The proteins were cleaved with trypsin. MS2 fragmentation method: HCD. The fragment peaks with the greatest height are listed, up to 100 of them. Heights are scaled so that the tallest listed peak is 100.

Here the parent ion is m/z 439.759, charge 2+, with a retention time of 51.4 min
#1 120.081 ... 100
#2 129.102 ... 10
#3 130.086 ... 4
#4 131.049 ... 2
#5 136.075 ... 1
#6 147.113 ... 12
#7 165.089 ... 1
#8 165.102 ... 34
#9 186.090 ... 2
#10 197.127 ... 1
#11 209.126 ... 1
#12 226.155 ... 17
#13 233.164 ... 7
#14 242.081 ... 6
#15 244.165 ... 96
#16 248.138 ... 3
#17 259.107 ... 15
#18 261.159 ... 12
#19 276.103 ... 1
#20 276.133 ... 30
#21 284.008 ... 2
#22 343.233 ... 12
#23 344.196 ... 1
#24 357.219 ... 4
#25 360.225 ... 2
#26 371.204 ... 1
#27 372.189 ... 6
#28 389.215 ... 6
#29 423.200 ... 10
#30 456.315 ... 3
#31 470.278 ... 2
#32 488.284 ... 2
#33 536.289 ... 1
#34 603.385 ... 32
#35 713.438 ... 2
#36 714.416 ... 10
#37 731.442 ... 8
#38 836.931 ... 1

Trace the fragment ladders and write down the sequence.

For precursor m/z 439.759 and charge 2+: neutral mass 877.503 Da.

y ladder as read from the C-terminus, with water plus a proton (19.018) as the base:
y1 147.113: +128.095 = K
y2 244.165: +97.052 = P
y3 343.233: +99.068 = V
y4 456.315: +113.082 = L/I
y5 603.385: +147.070 = F
y6 731.442: +128.057 = Q
Step from the final y ion to the whole peptide (MH+): 147.07 = F

Beginning at a proton (1.007), read the b ions from the N-terminus:
b2 276.133: +275.126 = perhaps F + Q, or K + M(+15.99) (order unknown)
b3 423.200: +147.067 = F
b4 536.289: +113.089 = L/I
Subtracting water and the last b ion from MH+: 324.21 = residues left unassigned

The spectrum matches FQFIVPK, whose calculated mass is 877.506 Da. The mass differences alone cannot distinguish L from I.

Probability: 99%
Fragment ions:
y1	147.113
y2	244.165
y3	343.233
y4	456.315
y5	603.385
y6	731.442
b2	276.133
b3	423.200
b4	536.289
y1-H2O	129.102
y1-NH3	130.086
y2-H2O	226.155
y6-NH3	714.416
b2-NH3	259.107
a2	248.138
int. VP	197.127
int. FI-CO	233.164
int. FI	261.159
int. FIV	360.225
int. QFI	389.215
int. QFIV	488.284
immonium F	120.081